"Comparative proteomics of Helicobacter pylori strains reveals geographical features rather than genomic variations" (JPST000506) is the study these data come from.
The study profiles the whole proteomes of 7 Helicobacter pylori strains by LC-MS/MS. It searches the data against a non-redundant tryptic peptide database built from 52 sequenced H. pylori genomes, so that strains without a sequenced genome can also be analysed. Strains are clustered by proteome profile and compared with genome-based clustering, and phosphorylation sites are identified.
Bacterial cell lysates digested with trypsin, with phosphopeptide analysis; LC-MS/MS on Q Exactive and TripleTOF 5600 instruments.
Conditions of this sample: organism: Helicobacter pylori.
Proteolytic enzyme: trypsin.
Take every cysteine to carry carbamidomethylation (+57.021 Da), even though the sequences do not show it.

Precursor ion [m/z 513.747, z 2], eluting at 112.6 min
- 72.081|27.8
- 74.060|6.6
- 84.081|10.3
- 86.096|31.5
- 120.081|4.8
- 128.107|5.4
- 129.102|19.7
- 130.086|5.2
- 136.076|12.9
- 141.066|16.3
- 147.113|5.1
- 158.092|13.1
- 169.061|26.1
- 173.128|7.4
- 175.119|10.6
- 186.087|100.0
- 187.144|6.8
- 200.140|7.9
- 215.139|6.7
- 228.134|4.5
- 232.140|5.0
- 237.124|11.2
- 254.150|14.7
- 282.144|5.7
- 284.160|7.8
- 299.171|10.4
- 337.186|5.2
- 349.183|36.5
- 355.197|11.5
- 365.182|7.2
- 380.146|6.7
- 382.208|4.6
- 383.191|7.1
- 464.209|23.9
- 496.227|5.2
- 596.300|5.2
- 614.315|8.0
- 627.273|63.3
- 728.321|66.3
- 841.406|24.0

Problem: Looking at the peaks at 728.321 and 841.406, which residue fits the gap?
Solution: Observed difference: 113.085. Matching residue: leucine or isoleucine (L/I). Residue mass: 113.084.

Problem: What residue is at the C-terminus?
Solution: Arginine, i.e. R.

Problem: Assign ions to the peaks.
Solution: y1 +R (175.12); y3 +SS (349.18); y4 +D (464.21); y5 +Y (627.27); y6 +T (728.32); y7 +L (841.41); b2 +AN (186.09); b3 +L (299.17); b2-NH3 (169.06); b3-NH3 (282.14); b4-H2O (382.21); b4-NH3 (383.19); a2 (158.09); int(LT-CO) (187.14); int(NL-CO) (200.14); int(LT) (215.14); int(NL) (228.13); int(TYD) (380.15); imm T (74.06); imm L/I (86.10); imm Y (136.08)

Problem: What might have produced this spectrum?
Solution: ANLTYDSSR
Confidence in the match: 99%
Alternatives: n/a

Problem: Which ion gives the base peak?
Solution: That's b2 at m/z 186.087, in other words the first 2 residues (AN), charge 1+.